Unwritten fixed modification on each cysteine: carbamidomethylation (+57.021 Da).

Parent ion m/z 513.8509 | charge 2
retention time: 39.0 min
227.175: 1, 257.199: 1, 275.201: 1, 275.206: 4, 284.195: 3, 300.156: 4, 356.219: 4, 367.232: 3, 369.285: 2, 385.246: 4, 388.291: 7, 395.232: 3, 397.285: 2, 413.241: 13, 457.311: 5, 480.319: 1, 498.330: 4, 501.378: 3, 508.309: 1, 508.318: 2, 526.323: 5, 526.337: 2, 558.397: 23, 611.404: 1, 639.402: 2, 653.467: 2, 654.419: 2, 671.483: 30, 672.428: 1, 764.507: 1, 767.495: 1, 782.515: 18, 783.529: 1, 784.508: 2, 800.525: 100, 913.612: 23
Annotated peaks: {"y7": 800.525, "y6": 671.483, "y5": 558.397, "y8": 913.612, "y7-H2O": 782.515, "internal-IELG": 413.241, "y3": 388.291, "y8^2": 457.311, "b5": 526.323, "b3": 356.219, "y2": 275.206, "a5": 498.330, "internal-ELG": 300.156, "internal-LGL": 284.195, "y4": 501.378, "b6": 639.402, "b2": 227.175, "b5-H2O": 508.309, "y2-H2O": 257.199}
Top candidate: LIELGLIKK
Certainty: 0.99
PTMs: none; Elemental formula: C49H91N11O12; Explained intensity: 88%; Cleavages seen: 7 of 8; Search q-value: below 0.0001; Order taken from the database: none

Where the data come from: Species sampled: Chryseobacterium nematophagum. Proteins were cut into peptides with trypsin. Tandem mass spectra were obtained on timsTOF HT.